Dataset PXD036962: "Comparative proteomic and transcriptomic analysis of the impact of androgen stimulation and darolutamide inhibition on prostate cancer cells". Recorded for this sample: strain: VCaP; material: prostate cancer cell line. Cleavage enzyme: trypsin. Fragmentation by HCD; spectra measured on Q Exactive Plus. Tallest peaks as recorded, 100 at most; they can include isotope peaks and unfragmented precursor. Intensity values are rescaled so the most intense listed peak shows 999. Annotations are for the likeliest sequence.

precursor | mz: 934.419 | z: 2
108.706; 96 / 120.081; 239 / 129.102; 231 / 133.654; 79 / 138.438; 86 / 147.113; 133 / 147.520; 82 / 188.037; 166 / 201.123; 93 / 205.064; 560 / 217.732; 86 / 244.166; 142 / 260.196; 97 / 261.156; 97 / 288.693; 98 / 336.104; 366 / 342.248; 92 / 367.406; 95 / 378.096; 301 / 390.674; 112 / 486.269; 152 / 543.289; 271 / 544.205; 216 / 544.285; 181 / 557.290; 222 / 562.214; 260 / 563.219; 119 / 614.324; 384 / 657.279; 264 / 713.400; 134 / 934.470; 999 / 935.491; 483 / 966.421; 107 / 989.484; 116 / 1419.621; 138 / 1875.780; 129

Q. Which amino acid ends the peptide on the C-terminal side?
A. K = lysine.

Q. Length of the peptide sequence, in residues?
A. The peptide is 17 residues long.

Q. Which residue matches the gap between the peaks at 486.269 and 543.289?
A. The observed gap, 57.020, agrees with the residue mass of glycine (G), 57.021.

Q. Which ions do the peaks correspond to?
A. 147.11 (y1) | 261.16 (y2) | 486.27 (y4) | 543.29 (y5) | 614.32 (y6) | 713.40 (y7) | 1419.62 (y13) | 205.06 (b2) | 336.10 (b3) | 129.10 (y1-H2O) | 120.08 (imm F)

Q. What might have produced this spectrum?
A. GM[+15.9949]MIDEADEFVAGPQNK (prob. 98%)

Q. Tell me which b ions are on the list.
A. b2 and b3.

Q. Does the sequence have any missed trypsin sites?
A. No missed sites.